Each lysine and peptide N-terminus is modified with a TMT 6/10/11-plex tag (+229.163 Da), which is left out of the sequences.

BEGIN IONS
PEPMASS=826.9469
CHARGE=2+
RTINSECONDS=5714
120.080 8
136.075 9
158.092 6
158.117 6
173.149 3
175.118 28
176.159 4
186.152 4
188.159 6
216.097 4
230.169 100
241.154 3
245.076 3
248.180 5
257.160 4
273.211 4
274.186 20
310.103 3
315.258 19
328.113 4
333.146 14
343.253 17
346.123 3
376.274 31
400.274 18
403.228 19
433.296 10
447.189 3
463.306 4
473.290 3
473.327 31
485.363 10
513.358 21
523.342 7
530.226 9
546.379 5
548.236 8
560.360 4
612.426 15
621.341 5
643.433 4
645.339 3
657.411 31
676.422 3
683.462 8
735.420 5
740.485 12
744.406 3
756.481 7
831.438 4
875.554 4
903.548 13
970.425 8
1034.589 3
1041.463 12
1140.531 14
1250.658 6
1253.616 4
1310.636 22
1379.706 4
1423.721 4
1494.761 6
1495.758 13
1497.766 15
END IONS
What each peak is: 175.118: y1 +R | 274.186: y2 +V | 403.228: y3 +E | 970.425: y8 | 1041.463: y9 +A | 1140.531: y10 +V | 1253.616: y11 +I | 1310.636: y12 +G | 343.253: b1 +I | 400.274: b2 +G | 513.358: b3 +I | 612.426: b4 +V | 683.462: b5 +A | 740.485: b6 +G | 903.548: b7 +Y | 1034.589: b8 +M | 1250.658: b10 +TD | 1379.706: b11 +E | 158.092: y1-NH3 | 257.160: y2-NH3 | 315.258: a1 | 485.363: a3 | 875.554: a7 | 245.076: int. DE | 328.113: int. TDE-H2O | 346.123: int. TDE | 136.075: Y immonium | 230.169: cleaved tag
Best hit: IGIVAGYMTDEVR
Assignment confidence: 0.99
Other contenders: none close
PTMs: only the fixed ones; Monoisotopic mass: 1651.8806 Da; Explained intensity: 59%; Bonds covered: 11 of 12; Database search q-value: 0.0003; Residues whose order the peaks leave open: T9-D10

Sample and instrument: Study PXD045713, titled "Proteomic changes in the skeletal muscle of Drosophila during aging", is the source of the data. This sample is of Drosophila melanogaster origin. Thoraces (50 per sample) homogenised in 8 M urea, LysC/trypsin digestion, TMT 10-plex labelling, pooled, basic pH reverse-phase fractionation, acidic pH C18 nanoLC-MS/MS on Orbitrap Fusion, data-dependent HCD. Sample conditions: run type: fraction series; strain: w1118; material: thorax (skeletal muscle), male; mixed conditions: age 1 week and 8 weeks; fraction: 4. Peptides were produced with trypsin as the protease. Tandem mass spectra were obtained on Orbitrap Fusion by means of HCD fragmentation.